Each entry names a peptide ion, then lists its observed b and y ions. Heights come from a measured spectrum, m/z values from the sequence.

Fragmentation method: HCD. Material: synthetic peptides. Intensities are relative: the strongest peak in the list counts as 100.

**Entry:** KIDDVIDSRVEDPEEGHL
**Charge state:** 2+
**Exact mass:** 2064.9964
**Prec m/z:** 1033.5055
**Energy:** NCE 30
m/z;Rel. Int.;assignment
242.19;5.8;b2
269.16;31.5;y2
326.18;25.2;y3
357.21;6.0;b3
455.22;17.1;y4
472.24;13.5;b4
571.31;7.3;b5
571.31;7.3;b10++
584.27;3.0;y5
634.30;1.8;y11++
681.32;100.0;y6
684.39;4.6;b6
796.35;6.4;y7
797.89;7.2;y14++
799.42;17.6;b7
855.40;6.1;y15++
870.92;3.9;b15++
899.43;4.7;b16++
912.92;5.4;y16++
925.39;3.1;y8
967.96;29.6;b17++
969.46;6.8;y17++
1042.55;3.2;b9
1267.59;12.9;y11
1270.66;5.2;b11
1382.62;3.6;y12
1385.69;35.6;b12
END

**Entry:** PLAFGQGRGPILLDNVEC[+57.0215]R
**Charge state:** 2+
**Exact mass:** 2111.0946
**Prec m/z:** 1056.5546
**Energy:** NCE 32
m/z;Rel. Int.;assignment
175.12;19.6;y1
211.14;13.6;b2
282.18;20.2;b3
335.15;48.6;y2
547.81;5.4;b11++
614.33;4.2;b6
677.30;100.0;y5
775.43;3.7;b15++
792.33;7.0;y6
824.96;3.9;b16++
827.45;15.3;b8
884.47;6.9;b9
905.41;12.8;y7
915.97;4.3;y16++
951.49;5.3;y17++
1018.50;8.3;y8
1094.61;5.7;b11
1207.69;6.6;b12
1228.64;9.2;y10
1285.66;30.0;y11
1320.78;5.9;b13
1435.81;69.9;b14
1777.96;12.7;b17
END

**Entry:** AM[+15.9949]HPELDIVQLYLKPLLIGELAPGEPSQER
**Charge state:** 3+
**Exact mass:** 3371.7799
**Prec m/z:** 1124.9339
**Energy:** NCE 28
m/z;Rel. Int.;assignment
175.12;29.9;y1
219.08;6.2;b2
227.10;8.2;b4++
356.14;44.0;b3
575.78;26.4;b10++
616.30;50.7;y5
632.32;25.4;b11++
695.32;7.4;b6
713.86;5.5;b12++
853.46;8.3;y16++
899.42;100.0;y8
917.51;12.6;y17++
923.43;17.5;b8
939.51;7.4;b16++
970.46;42.0;y9
1022.50;20.0;b9
1052.60;19.6;b18++
1083.54;24.8;y10
1145.63;9.4;b20++
1150.56;17.4;b10
1237.69;6.2;b22++
1263.64;24.9;b11
1269.61;47.4;y12
1382.69;31.8;y13
1396.28;8.3;y25++
1426.70;26.4;b12
1460.81;6.1;y26++
1495.78;11.6;y14
1509.33;32.8;y27++
1705.91;58.8;y16
END

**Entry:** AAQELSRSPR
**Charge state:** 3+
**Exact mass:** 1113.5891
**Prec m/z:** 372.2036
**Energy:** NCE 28
m/z;Rel. Int.;assignment
143.08;15.7;b2
175.12;6.9;y1
301.67;5.2;y5++
358.21;13.9;y6++
359.20;5.5;y3
422.74;38.4;y7++
486.76;100.0;y8++
522.28;47.2;y9++
END

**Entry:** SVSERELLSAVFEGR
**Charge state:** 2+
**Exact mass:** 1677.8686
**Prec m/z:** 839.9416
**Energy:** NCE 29
m/z;Rel. Int.;assignment
175.12;24.7;y1
187.11;12.8;b2
232.14;100.0;y2
274.14;4.3;b3
361.18;6.6;y3
501.27;2.0;b9++
508.25;14.8;y4
536.79;4.5;b10++
559.28;14.9;b5
586.32;5.4;b11++
607.32;10.9;y5
638.85;67.9;y11++
678.36;12.9;y6
688.33;8.7;b6
703.38;8.1;y12++
746.89;8.6;y13++
765.39;34.1;y7
801.41;8.1;b7
878.47;24.9;y8
914.49;9.8;b8
991.56;19.4;y9
1001.53;5.8;b9
1072.56;14.2;b10
1120.60;21.8;y10
1171.63;22.4;b11
1318.70;7.7;b12
1447.74;35.6;b13
1504.76;9.0;b14
END

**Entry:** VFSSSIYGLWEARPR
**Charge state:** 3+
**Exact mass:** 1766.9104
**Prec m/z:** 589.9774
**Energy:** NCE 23
m/z;Rel. Int.;assignment
247.14;15.2;b2
250.16;0.1;y4++
272.17;0.1;y2
334.18;2.3;b3
407.72;0.1;y6++
421.21;0.1;b4
464.26;0.1;y7++
492.77;2.2;y8++
499.31;0.3;y4
574.30;6.4;y9++
621.32;0.1;b6
630.85;3.7;y10++
674.36;6.8;y11++
717.88;11.3;y12++
761.39;100.0;y13++
784.39;0.3;b7
834.93;18.4;y14++
954.49;0.1;b9
END

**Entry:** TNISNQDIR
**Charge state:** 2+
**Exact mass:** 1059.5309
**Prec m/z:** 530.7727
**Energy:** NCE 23
m/z;Rel. Int.;assignment
175.12;8.9;y1
216.10;88.5;b2
288.20;21.3;y2
329.18;28.0;b3
366.69;1.3;y6++
403.23;7.9;y3
416.21;5.9;b4
423.23;10.1;y7++
480.25;6.7;y8++
645.33;26.1;y5
658.32;2.4;b6
732.36;100.0;y6
773.34;6.4;b7
845.45;53.4;y7
886.43;2.5;b8
959.49;1.8;y8
END

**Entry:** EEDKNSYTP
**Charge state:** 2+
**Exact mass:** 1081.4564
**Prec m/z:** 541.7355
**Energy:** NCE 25
m/z;Rel. Int.;assignment
116.07;100.0;y1
217.12;20.5;y2
484.20;11.9;b8++
866.35;13.9;b7
967.40;39.2;b8
END

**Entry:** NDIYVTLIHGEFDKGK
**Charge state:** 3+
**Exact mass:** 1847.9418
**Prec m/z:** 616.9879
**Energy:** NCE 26
m/z;Rel. Int.;assignment
147.11;3.1;y1
204.13;3.0;y2
230.08;31.8;b2
332.23;3.8;y3
343.16;27.1;b3
459.23;3.5;y8++
506.22;3.0;b4
515.77;3.1;y9++
572.31;3.8;y10++
622.84;26.0;y11++
672.37;37.0;y12++
753.90;100.0;y13++
780.39;7.0;y7
810.44;36.8;y14++
851.93;1.3;b15++
867.96;7.9;y15++
917.45;11.3;y8
1030.53;3.5;y9
END

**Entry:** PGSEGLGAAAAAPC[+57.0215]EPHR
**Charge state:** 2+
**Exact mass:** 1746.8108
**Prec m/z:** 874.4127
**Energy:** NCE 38
m/z;Rel. Int.;assignment
155.08;30.3;b2
175.12;38.7;y1
242.11;42.3;b3
312.18;3.3;y2
371.16;31.6;b4
409.23;74.5;y3
428.18;18.6;b5
538.27;6.7;y4
541.26;10.6;b6
598.28;4.5;b7
669.32;9.8;b8
698.30;4.4;y5
740.36;10.7;b9
795.36;81.5;y6
797.38;0.7;y16++
811.39;5.3;b10
866.39;47.1;y7
882.43;4.7;b11
937.43;55.7;y8
953.47;0.9;b12
1008.47;63.5;y9
1079.51;68.7;y10
1150.54;33.4;y11
1207.56;100.0;y12
1320.65;14.0;y13
1377.67;26.3;y14
1506.71;3.2;y15
1650.77;2.0;y17
END

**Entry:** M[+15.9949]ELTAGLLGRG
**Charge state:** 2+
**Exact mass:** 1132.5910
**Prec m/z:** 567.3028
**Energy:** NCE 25
m/z;Rel. Int.;assignment
232.14;0.9;y2
277.09;50.2;b2
289.16;16.8;y3
372.72;1.1;y8++
390.17;52.9;b3
402.25;19.8;y4
429.26;2.3;y9++
491.22;15.3;b4
515.33;6.7;y5
529.79;6.3;b10++
562.25;5.6;b5
572.35;49.6;y6
619.28;2.9;b6
643.39;49.5;y7
732.36;6.3;b7
744.44;100.0;y8
845.44;3.4;b8
857.52;52.5;y9
986.56;6.9;y10
END

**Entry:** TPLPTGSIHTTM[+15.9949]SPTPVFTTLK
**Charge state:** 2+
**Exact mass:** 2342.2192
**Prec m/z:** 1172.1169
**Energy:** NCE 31
m/z;Rel. Int.;assignment
147.11;4.4;y1
199.11;26.7;b2
260.20;8.0;y2
312.19;33.4;b3
361.24;20.8;y3
409.24;8.0;b4
462.29;28.6;y4
609.36;39.1;y5
654.35;6.8;b7
767.43;6.4;b8
769.88;8.3;b15++
788.91;16.1;y14++
805.48;48.8;y7
867.94;16.7;b17++
904.49;18.2;b9
917.47;8.8;y17++
941.47;7.0;b18++
1003.58;27.3;y9
1005.54;8.4;b10
1016.52;100.0;y19++
1073.07;8.0;y20++
1090.61;29.3;y10
1338.70;7.8;y12
1340.65;6.0;b13
1439.74;16.3;y13
1538.75;15.4;b15
1576.80;20.4;y14
END

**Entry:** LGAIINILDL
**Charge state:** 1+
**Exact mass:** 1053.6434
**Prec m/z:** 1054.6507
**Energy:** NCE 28
m/z;Rel. Int.;assignment
242.15;36.0;b3
355.23;72.3;b4
360.21;6.6;y3
468.32;30.7;b5
582.36;99.2;b6
695.45;100.0;b7
808.53;18.2;b8
923.56;26.8;b9
END